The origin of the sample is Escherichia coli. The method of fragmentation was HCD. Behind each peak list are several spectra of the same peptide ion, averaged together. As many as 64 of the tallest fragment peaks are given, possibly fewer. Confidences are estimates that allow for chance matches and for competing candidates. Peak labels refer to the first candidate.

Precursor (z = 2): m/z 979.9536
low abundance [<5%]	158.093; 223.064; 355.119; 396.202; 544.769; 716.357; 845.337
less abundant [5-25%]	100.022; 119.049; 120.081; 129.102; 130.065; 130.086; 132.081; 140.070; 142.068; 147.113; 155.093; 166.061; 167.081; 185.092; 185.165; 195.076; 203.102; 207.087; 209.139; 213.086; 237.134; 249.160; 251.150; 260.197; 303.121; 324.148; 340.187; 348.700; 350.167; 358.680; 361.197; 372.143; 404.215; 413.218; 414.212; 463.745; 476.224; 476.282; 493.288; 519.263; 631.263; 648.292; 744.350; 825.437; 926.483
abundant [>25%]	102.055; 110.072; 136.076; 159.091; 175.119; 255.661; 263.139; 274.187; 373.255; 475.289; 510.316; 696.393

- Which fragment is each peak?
  175.119,y1
274.187,y2
373.255,y3
510.316,y4
696.393,y5
825.437,y6
926.483,y7
463.745,y7^2
414.212,b3
631.263,b5
744.350,b6
158.093,y1-NH3
493.288,y4-NH3
519.263,y8-H2O^2
396.202,b3-H2O
249.160,a2
716.357,a6
209.139,internal HV-CO
237.134,internal HV
251.150,internal LH
324.148,internal WH
355.119,internal HCN
102.055,imm E
110.072,imm H
136.076,imm Y
159.091,imm W

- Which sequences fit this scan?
  1. YLHCNLC[Carbamidomethyl]ETEWHVVR (confidence 99%)

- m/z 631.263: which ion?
  The ion at m/z 631.263 is b5, corresponding to the first 5 residues (YLHCN), charge 1+.